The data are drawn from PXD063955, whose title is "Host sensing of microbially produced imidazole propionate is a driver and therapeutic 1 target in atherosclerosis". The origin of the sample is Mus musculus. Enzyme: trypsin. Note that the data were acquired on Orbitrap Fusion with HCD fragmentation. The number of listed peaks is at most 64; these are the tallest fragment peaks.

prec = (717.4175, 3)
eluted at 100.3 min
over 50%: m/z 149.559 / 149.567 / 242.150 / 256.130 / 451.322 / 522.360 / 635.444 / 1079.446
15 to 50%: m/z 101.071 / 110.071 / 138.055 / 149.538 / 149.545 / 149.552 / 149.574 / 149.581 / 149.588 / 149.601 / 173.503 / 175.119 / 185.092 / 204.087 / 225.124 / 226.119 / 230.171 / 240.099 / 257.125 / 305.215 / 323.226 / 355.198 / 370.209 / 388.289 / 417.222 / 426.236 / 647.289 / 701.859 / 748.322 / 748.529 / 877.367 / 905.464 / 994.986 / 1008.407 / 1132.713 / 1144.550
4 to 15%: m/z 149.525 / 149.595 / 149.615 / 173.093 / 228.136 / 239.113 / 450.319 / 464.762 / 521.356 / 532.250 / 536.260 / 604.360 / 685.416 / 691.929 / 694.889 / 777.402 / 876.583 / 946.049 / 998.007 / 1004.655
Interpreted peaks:
mz,ion
451.322,y1 +K[TMTpro]
522.360,y2 +A
635.444,y3 +L
748.529,y4 +L
876.583,y5 +Q
1004.655,y6 +Q
1132.713,y7 +Q
691.929,y9^2 +HI
242.150,b2 +LQ
370.209,b3 +Q
905.464,b8
701.859,b12^2
225.124,b2-NH3
101.071,Q immonium
110.071,H immonium
305.215,whole tag
Assignment: LQQAAQQHIQQQLLAK[TMTpro], firm
Elemental formula: C88[13C]7H161N27[15N]2O27
Calculated mass: 2149.2292 Da
Share of listed intensity explained: 32%
Backbone bonds with an ion: 11 of 15
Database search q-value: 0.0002
Species: Mus musculus
Measured neutral mass: 2149.231 Da
Residues whose order the peaks leave open: L1-Q2, A4-Q7